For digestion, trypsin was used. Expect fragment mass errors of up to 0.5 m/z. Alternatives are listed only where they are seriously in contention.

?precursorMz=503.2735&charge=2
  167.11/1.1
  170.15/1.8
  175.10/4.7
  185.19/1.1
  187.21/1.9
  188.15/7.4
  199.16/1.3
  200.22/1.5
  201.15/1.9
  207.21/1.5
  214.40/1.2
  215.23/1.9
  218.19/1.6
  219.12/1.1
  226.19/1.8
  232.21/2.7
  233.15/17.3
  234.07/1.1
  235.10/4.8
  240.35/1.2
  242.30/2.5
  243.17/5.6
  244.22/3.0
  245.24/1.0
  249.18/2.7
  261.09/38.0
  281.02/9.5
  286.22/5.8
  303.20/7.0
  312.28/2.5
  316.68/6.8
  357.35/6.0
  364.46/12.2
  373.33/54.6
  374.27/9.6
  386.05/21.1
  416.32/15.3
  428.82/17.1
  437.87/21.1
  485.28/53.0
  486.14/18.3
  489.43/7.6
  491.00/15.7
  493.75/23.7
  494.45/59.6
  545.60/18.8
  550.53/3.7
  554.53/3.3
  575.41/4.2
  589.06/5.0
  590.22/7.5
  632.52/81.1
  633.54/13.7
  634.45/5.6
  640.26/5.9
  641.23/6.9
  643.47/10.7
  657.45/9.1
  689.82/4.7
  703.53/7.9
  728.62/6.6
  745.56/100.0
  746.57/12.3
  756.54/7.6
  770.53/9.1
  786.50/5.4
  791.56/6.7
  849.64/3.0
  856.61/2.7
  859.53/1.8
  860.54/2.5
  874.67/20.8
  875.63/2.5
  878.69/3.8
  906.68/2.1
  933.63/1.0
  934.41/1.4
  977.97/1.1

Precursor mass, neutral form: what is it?
1004.532 Da, found by subtracting 1.00728 from the m/z and multiplying the difference by 2.

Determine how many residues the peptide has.
8 residues.

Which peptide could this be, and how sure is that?
- MELSEIKR (confidence 0.99)

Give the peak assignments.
{"y1": 175.10, "a2": 233.15, "b2-H2O": 243.17, "b2": 261.09, "y2-NH3": 286.22, "y2": 303.20, "y6-H2O^2": 364.46, "y6^2": 373.33, "y3": 416.32, "y7-H2O^2": 428.82, "y7^2": 437.87, "p-H2O^2": 494.45, "y4": 545.60, "b5": 590.22, "y5": 632.52, "y5 M+1": 633.54, "b6": 703.53, "y6-NH3": 728.62, "y6": 745.56, "y6 M+1": 746.57, "y7-H2O": 856.61, "y7": 874.67, "y7 M+1": 875.63}

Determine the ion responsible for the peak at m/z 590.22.
m/z 590.22: b5, the first 5 residues (MELSE), charge 1+.